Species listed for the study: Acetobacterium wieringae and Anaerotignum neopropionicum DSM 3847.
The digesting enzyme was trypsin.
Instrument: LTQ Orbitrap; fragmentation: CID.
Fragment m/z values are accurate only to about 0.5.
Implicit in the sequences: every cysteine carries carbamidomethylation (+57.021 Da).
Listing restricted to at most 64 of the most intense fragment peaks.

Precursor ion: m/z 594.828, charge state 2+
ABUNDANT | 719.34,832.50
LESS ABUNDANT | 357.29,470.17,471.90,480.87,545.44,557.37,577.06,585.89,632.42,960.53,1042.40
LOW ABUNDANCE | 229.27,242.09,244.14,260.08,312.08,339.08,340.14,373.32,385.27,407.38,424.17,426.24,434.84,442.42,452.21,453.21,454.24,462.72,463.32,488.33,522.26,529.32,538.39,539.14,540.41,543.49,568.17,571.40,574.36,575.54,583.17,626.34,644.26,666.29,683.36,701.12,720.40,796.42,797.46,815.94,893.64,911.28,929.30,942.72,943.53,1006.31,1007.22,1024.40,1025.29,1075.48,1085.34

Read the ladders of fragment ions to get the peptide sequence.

The precursor at m/z 594.828 with charge 2+ has a neutral mass of 1187.641 Da.

y series from the C-terminal end, starting value H2O + H+ (19.018):
y2 260.08: +241.06 = maybe K/Q + L/I; order not shown
y3 373.32: +113.24 = L/I
y4 488.33: +115.01 = D
y5 545.44: +57.11 = G
y6 632.42: +86.98 = S
y7 719.34: +86.92 = S
y8 832.50: +113.16 = L/I
y9 960.53: +128.03 = K/Q
y10 1075.48: +114.95 = D
Delta (MH+ - last y): 113.17 = L/I

b series, reading in from the N-terminus, initial value a proton (1.007):
b2 229.27: +228.26 = maybe D + L/I, or E + V, or M + P, or N + N; order not shown
b3 357.29: +128.02 = K/Q
b4 470.17: +112.88 = L/I
b5 557.37: +87.20 = S
b6 644.26: +86.89 = S
b ion 929.30: +285.04 = maybe E + R, or V + W; order not shown
b ion 1042.40: +113.10 = L/I
What is left from the last b ion to MH+ less water: 128.24 = K/Q

LDQLSSGDLIK is the matched peptide, and its calculated mass is 1187.640 Da. These steps cannot tell L from I or K from Q.

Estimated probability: 0.99
Peak annotations: {"260.08": "y2", "373.32": "y3", "488.33": "y4", "545.44": "y5", "632.42": "y6", "719.34": "y7", "832.50": "y8", "960.53": "y9", "480.87": "y9++", "1075.48": "y10", "538.39": "y10++", "229.27": "b2", "357.29": "b3", "470.17": "b4", "557.37": "b5", "644.26": "b6", "929.30": "b9", "1042.40": "b10", "943.53": "y9-NH3", "471.90": "y9-H2O++", "452.21": "b4-H2O", "539.14": "b5-H2O", "540.41": "b5-NH3", "626.34": "b6-H2O", "683.36": "b7-H2O", "1024.40": "b10-H2O", "585.89": "p-H2O++", "720.40": "y7 13C", "1025.29": "b10-H2O 13C"}